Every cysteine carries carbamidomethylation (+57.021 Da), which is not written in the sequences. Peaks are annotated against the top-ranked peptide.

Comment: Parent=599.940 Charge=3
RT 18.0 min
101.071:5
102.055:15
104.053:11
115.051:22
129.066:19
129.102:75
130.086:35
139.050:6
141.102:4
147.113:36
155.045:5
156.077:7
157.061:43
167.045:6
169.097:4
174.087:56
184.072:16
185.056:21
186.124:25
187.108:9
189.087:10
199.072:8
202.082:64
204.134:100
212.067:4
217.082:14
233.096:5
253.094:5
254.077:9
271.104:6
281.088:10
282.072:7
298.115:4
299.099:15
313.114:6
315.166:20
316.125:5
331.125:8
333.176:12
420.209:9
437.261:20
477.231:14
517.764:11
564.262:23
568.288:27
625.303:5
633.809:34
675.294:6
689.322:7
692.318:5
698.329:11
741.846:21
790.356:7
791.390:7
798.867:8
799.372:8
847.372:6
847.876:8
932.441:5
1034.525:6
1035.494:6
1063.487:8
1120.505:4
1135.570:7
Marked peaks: 147.113 [y1]; 204.134 [y2]; 333.176 [y3]; 420.209 [y4]; 477.231 [y5]; 564.262 [y6]; 692.318 [y7]; 791.390 [y8]; 1034.525 [y10]; 517.764 [y10++]; 1135.570 [y11]; 568.288 [y11++]; 633.809 [y12++]; 698.329 [y13++]; 741.846 [y14++]; 798.867 [y15++]; 202.082 [b2]; 316.125 [b3]; 129.102 [y1-H2O]; 130.086 [y1-NH3]; 186.124 [y2-H2O]; 187.108 [y2-NH3]; 315.166 [y3-H2O]; 675.294 [y7-NH3]; 689.322 [y13-H2O++]; 790.356 [y15-NH3++]; 184.072 [b2-H2O]; 185.056 [b2-NH3]; 298.115 [b3-H2O]; 299.099 [b3-NH3]; 174.087 [a2]; 189.087 [internal-TS]; 199.072 [internal-SE-H2O]; 217.082 [internal-SE]; 233.096 [internal-MT]; 313.114 [internal-NSE-H2O]; 331.125 [internal-NSE]; 101.071 [Imm-Q]; 102.055 [Imm-E]; 104.053 [Imm-M]; 799.372 [y15++ iso1]
Candidates, best first:
#1 NSNSEMTSRVQSGSEGK	high
PTMs: none | Share of listed intensity explained: 78% | Bond coverage: 14 of 16 | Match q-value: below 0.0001 | Source protein: E3 SUMO-protein ligase RanBP2 (Ranbp2, Q9ERU9) | Position in protein: 2393-2409 | Measured neutral mass: 1796.798 Da

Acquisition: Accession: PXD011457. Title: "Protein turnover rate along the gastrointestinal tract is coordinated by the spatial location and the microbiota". The sample was obtained from Mus musculus. Conditions of this sample: fraction: SAX fraction pH 11. Digestion: trypsin. Fragment ions were generated by HCD.